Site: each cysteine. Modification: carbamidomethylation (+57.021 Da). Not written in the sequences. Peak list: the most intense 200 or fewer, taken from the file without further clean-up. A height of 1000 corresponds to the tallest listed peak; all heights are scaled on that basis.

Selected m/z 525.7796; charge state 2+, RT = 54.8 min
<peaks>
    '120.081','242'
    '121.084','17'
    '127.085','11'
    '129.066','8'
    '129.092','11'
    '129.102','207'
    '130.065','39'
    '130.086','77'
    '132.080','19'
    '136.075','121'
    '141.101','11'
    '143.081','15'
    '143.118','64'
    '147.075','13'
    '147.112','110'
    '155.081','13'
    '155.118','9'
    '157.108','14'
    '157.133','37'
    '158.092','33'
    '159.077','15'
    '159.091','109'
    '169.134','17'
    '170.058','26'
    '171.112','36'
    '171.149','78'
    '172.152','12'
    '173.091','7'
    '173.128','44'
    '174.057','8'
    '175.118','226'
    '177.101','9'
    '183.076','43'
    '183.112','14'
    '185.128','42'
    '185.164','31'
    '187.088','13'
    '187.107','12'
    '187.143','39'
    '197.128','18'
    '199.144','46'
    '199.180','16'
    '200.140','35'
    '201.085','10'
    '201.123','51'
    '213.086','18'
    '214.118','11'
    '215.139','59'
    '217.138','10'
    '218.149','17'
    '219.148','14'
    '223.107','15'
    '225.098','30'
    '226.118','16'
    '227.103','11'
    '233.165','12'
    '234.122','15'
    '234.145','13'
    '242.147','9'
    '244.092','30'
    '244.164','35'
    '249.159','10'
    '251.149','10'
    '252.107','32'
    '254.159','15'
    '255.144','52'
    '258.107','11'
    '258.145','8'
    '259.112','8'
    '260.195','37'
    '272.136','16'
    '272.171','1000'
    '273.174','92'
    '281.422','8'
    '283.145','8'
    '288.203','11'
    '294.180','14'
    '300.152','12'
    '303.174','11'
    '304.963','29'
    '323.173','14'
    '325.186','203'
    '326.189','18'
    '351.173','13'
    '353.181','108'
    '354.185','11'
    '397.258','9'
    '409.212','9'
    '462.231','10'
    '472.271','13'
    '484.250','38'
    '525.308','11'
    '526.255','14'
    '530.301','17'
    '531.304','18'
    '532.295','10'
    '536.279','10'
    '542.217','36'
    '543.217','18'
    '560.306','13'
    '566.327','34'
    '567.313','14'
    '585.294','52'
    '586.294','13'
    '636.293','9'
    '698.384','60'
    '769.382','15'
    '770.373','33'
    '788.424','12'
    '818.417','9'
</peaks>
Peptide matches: {"[Gln->pyro-Glu]-QAGLLTPDPR": "almost certain"}
Molecular formula: C46H75N13O15
Calculated mass: 1049.5506 Da
Precursor error: -5.6 ppm
Bond coverage: 6 of 9
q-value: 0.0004
Protein match: Small ribosomal subunit protein uS9m (Mrps9, Q9D7N3)
Protein's organism: Mus musculus
Order not fixed by the main ion series: Q1-A2, G3-L4, P7-D8
Fragment annotation: y1 175.118, y2 272.171, y4 484.250, y5 585.294, y6 698.384, b2 183.076, b4 353.181, b6 567.313, y1-H2O 157.108, y1-NH3 158.092, y2-H2O 254.159, y2-NH3 255.144, a2 155.081, a4 325.186, int AGL 242.147, y2 isotope 273.174, a4 isotope 326.189, b4 isotope 354.185, y5 isotope 586.294

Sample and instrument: Species: Mus musculus. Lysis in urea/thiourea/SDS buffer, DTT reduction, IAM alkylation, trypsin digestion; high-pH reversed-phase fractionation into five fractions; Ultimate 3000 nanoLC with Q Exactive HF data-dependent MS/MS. Sample conditions: material: male germ cells; fraction: fraction 2. The protease here was trypsin. The mass spectrometer used was Q Exactive HF, with HCD as the fragmentation method.